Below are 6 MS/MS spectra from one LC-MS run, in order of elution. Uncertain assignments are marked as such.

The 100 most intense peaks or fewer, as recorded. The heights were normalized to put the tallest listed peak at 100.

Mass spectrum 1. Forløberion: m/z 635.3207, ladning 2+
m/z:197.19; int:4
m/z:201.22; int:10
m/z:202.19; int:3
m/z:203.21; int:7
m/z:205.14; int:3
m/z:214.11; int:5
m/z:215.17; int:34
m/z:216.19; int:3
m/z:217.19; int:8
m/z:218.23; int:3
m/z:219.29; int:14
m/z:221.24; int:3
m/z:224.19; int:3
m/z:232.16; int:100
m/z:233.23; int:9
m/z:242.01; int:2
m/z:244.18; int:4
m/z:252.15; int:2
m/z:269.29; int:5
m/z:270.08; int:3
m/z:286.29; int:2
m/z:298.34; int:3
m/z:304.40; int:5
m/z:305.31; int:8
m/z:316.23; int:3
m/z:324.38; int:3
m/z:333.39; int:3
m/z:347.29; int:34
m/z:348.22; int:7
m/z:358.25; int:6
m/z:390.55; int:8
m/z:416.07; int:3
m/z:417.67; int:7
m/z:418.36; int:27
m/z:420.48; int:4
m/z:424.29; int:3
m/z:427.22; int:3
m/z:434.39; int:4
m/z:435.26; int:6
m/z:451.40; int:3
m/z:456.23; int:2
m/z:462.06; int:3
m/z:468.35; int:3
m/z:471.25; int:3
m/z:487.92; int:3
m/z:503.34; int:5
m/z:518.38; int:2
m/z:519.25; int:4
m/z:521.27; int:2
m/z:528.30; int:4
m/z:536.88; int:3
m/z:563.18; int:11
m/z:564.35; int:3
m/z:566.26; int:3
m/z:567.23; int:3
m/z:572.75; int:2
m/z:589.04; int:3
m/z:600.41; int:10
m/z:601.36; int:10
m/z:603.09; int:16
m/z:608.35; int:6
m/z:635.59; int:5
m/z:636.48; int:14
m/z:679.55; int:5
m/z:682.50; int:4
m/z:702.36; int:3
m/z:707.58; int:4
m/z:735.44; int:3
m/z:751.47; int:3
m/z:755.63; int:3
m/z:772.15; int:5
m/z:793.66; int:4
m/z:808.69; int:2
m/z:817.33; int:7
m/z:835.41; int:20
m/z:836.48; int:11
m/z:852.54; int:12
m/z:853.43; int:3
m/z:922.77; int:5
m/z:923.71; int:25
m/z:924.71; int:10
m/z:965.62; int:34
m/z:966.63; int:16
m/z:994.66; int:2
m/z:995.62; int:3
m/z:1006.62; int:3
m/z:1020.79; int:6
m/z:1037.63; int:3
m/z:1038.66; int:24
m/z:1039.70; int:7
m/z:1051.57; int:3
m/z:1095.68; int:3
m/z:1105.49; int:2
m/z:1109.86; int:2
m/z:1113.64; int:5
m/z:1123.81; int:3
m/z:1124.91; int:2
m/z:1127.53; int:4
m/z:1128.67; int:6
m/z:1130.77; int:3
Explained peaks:
mz,ion
215.17,y2-NH3
232.16,y2
347.29,y3
418.36,b1
563.18,y5
564.35,y5 isotope
679.55,a3
707.58,b3
808.69,b4
835.41,y7-NH3
836.48,y7-NH3 isotope
852.54,y7
853.43,y7 isotope
923.71,b5
924.71,b5 isotope
1038.66,b6
1039.70,b6 isotope
1095.68,b7
ID: (+304.21)-IW(+31.99)ATDDGR
How sure: 90%
Alternatives: none in contention

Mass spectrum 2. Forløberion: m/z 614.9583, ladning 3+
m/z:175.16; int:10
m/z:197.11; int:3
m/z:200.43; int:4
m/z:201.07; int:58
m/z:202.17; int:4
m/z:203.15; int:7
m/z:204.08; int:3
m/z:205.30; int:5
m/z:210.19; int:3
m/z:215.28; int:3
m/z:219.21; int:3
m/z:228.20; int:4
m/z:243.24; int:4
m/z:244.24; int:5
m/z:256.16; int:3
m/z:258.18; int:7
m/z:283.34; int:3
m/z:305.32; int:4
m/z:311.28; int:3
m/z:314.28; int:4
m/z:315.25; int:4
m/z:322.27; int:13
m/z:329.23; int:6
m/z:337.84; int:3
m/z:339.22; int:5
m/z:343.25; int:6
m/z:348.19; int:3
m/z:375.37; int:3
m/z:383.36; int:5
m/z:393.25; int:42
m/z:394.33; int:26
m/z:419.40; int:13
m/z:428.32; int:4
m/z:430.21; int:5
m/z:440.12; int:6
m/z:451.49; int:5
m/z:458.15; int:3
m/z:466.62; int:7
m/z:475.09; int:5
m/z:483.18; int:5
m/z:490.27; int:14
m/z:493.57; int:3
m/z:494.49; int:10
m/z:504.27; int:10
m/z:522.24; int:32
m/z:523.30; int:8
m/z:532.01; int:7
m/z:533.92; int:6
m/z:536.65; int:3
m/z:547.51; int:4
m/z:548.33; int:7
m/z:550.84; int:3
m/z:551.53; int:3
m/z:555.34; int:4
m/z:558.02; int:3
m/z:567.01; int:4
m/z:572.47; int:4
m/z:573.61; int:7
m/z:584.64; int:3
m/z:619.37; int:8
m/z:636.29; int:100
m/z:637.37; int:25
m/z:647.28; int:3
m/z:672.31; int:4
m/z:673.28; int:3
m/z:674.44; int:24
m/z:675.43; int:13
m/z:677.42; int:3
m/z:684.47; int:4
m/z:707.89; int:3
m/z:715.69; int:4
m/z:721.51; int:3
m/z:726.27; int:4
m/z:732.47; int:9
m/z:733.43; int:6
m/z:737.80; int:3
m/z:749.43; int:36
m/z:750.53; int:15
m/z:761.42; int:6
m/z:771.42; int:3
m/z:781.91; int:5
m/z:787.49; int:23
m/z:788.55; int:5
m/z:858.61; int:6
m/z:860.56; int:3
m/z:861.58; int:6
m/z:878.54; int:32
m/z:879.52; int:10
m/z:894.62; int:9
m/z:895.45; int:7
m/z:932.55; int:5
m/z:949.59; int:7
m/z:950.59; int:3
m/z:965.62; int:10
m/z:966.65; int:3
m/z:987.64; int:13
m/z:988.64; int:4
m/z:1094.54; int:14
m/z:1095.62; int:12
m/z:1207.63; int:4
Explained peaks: -
ID: not identified

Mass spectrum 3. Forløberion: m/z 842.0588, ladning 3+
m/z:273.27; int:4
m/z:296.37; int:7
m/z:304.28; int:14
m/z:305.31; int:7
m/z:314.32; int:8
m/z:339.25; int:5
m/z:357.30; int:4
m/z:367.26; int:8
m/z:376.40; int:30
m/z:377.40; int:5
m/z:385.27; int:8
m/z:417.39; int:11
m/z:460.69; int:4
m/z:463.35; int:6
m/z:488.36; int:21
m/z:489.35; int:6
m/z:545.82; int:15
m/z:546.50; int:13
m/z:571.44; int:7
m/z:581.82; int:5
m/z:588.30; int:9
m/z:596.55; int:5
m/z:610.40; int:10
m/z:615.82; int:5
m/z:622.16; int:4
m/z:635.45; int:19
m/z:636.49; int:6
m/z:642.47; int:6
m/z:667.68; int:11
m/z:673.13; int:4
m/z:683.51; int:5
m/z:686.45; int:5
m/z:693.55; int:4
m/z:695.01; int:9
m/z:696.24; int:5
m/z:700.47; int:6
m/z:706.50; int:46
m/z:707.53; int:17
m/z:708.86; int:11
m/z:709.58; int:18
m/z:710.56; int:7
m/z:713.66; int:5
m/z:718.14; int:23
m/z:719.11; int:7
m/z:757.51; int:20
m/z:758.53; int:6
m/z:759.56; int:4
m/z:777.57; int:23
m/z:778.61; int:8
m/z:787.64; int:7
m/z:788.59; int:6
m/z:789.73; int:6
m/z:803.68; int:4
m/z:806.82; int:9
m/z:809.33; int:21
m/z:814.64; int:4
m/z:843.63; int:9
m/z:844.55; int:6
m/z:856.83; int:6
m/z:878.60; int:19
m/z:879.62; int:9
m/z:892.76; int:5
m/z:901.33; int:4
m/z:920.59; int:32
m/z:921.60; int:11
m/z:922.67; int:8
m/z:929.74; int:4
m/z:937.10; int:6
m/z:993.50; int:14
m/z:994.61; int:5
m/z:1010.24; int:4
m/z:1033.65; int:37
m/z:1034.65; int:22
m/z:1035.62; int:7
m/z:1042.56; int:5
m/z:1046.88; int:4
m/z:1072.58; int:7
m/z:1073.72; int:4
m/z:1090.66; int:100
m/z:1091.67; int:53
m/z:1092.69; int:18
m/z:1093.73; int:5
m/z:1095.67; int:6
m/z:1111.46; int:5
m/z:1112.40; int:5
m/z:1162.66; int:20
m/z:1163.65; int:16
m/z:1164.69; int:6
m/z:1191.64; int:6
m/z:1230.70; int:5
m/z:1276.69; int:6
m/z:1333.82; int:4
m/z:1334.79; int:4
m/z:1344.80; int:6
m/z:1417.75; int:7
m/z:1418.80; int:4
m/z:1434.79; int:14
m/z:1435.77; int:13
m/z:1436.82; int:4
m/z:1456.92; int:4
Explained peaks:
mz,ion
304.28,y2
376.40,b1
377.40,b1 isotope
417.39,y3
463.35,b2
488.36,y4
489.35,y4 isotope
545.82,y10++
596.55,y11++
635.45,y5
636.49,y5 isotope
667.68,b9++
706.50,y6
707.53,y6 isotope
708.86,b10-H2O++
718.14,b10++
757.51,b4
758.53,b4 isotope
777.57,y7
778.61,y7 isotope
878.60,y8
879.62,y8 isotope
920.59,b5
921.60,b5 isotope
993.50,y9
994.61,y9 isotope
1033.65,b6
1034.65,b6 isotope
1090.66,y10
1091.67,y10 isotope
1162.66,b7
1163.65,b7 isotope
1191.64,y11
1230.70,y12-H2O
1276.69,b8
1333.82,b9
1334.79,b9 isotope
1344.80,y13-H2O
1417.75,b10-NH3
1418.80,b10-NH3 isotope
1434.79,b10
1435.77,b10 isotope
ID: (+304.21)-ASM(+31.99)MYLENGTPDTAAM(+15.99)ALER
How sure: 45%
Alternatives: (+304.21)-ASMM(+31.99)YLENGTPDTAAM(+15.99)ALER (confidence 45%)
These differ only in where the modification sits.

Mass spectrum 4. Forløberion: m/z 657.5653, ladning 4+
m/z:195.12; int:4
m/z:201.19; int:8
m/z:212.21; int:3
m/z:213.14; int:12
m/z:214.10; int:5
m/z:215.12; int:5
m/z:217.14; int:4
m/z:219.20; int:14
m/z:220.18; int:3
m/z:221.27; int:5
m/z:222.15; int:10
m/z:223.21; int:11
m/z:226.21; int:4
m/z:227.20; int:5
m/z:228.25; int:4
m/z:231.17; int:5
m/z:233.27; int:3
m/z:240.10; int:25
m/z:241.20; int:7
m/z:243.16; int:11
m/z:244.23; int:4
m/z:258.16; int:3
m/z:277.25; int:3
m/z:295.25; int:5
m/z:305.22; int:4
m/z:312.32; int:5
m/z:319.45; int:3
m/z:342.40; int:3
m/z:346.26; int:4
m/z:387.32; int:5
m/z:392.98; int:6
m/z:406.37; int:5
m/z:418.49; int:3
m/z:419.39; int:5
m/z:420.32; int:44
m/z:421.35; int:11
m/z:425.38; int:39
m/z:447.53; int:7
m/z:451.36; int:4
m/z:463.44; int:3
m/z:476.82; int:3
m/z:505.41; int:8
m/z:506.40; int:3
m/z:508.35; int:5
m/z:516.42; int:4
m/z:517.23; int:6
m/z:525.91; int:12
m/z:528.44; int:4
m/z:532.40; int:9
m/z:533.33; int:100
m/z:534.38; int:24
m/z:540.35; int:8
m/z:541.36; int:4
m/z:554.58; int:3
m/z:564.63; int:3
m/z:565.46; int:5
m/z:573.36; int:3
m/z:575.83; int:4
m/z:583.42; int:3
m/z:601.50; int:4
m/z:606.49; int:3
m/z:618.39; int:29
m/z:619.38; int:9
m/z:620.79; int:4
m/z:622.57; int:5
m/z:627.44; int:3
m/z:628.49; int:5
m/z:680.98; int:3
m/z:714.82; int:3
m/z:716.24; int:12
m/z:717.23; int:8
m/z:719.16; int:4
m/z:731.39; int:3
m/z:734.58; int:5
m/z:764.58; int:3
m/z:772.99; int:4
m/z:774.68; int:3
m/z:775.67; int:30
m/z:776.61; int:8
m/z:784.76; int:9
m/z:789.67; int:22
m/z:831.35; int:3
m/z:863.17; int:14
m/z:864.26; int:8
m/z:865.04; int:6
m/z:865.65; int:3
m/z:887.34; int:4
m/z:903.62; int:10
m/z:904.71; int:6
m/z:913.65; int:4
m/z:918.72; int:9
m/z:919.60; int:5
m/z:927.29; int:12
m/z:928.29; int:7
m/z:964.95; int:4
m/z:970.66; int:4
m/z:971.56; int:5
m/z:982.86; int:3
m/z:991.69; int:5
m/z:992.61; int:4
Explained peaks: -
ID: no peptide assigned

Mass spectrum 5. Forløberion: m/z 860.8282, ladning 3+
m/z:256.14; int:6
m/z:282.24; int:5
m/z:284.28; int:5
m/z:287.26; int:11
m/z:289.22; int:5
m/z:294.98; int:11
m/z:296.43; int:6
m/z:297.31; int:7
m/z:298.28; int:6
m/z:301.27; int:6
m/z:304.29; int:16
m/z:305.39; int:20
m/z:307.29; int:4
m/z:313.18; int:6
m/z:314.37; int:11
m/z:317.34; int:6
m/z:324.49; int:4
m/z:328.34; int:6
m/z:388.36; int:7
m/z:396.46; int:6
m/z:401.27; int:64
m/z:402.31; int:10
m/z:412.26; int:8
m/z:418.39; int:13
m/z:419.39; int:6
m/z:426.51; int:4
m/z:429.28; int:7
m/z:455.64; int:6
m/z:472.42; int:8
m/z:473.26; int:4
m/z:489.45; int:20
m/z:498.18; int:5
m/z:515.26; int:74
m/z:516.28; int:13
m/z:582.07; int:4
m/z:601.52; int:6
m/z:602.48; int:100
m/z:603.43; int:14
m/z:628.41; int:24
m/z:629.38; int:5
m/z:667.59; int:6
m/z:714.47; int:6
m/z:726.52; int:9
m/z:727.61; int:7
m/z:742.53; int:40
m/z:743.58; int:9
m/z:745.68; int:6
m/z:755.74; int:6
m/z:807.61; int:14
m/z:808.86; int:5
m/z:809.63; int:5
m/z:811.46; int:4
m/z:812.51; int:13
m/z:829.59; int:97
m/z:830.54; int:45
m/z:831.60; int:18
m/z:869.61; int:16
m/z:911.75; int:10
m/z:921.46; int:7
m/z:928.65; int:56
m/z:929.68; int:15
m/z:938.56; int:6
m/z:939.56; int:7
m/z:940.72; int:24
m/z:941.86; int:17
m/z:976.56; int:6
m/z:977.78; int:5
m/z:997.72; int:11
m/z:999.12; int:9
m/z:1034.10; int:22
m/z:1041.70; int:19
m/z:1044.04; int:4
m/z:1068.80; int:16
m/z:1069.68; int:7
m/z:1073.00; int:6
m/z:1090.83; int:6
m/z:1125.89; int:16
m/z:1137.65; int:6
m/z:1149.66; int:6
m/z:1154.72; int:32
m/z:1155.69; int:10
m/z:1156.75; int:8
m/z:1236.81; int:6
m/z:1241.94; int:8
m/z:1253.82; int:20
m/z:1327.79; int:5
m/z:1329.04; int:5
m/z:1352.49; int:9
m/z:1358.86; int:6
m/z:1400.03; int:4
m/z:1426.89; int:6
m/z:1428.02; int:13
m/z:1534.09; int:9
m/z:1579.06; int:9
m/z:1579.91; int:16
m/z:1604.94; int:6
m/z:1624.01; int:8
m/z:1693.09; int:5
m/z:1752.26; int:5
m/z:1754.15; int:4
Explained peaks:
mz,ion
287.26,y2-NH3
304.29,y2
401.27,y3
402.31,y3 isotope
418.39,b1
472.42,b2-NH3
489.45,b2
515.26,y4
516.28,y4 isotope
602.48,b3
603.43,b3 isotope
628.41,y5
629.38,y5 isotope
742.53,y6
743.58,y6 isotope
811.46,y7-H2O
829.59,y7
830.54,y7 isotope
869.61,b6
928.65,y8
929.68,y8 isotope
940.72,b7
997.72,b8
1034.10,b19++
1041.70,y9
1068.80,b9
1069.68,b9 isotope
1090.83,b20++
1125.89,b10
1154.72,y10
1155.69,y10 isotope
1236.81,y11-NH3
1253.82,y11
1327.79,b12
1426.89,b13
1752.26,b16
ID: (+304.21)-IAIPGLAGAGN(+0.98)SVLLVSNLNPER
How sure: 90%
Alternatives: none in contention
From protein: Polypyrimidine tract-binding protein 1 (Ptbp1, Q00438)

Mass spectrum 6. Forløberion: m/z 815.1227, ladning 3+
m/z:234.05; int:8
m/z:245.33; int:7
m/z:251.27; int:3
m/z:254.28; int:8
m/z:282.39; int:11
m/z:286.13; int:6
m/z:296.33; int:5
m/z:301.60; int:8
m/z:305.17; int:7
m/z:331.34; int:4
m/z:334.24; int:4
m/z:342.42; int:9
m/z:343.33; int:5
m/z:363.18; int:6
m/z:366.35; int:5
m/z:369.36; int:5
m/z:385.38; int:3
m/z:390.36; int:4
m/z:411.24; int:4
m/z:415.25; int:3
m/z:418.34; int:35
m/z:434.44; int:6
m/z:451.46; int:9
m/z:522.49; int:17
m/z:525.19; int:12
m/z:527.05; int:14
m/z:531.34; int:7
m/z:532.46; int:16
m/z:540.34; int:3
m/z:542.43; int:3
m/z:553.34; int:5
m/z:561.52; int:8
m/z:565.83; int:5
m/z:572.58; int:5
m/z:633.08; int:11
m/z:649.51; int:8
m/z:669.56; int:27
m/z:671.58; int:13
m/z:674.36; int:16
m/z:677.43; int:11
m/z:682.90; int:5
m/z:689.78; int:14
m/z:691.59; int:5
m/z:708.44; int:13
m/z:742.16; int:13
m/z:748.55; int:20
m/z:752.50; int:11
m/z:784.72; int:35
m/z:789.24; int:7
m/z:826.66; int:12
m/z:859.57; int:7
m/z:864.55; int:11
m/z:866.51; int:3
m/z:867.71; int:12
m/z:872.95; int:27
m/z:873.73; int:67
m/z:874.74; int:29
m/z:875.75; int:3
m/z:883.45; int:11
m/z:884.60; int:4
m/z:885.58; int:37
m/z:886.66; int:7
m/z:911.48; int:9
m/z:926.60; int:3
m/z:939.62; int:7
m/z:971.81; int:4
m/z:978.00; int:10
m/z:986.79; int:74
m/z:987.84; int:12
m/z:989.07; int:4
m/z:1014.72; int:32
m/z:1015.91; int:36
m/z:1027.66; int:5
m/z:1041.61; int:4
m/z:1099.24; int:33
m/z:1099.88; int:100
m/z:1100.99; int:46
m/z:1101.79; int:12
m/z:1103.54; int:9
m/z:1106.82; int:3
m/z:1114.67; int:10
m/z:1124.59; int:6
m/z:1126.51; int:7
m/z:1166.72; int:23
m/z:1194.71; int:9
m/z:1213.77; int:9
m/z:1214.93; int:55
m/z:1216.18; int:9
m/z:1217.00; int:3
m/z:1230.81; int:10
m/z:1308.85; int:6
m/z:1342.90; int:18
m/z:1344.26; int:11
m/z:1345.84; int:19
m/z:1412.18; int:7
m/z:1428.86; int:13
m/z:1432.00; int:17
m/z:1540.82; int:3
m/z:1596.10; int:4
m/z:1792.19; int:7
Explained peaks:
mz,ion
390.36,a1
418.34,b1
434.44,y1-NH3
451.46,y1
669.56,y2
671.58,b4-H2O
784.72,y3 or b5-H2O
873.73,b6
874.74,b6 isotope
885.58,y4
886.66,y4 isotope
986.79,b7
987.84,b7 isotope
1014.72,y5
1099.88,b8
1100.99,b8 isotope
1214.93,b9
1342.90,b10
ID: (+304.21)-ILGTLALIDQSETDW(+31.99)K(+304.21)
How sure: 90%
Alternatives: none in contention
From protein: inorganic diphosphatase (Ppa2, D4A830)

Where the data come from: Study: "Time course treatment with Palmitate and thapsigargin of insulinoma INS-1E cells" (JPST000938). The sample analysed here came from Rattus rattus. Recorded for this sample: material: INS-1E insulinoma cells; strain: INS-1E. Digestion protease: trypsin. Tandem mass spectra were obtained on LTQ Orbitrap Velos by means of CID fragmentation. Fragments were measured at unit resolution, so match them within 0.5 m/z.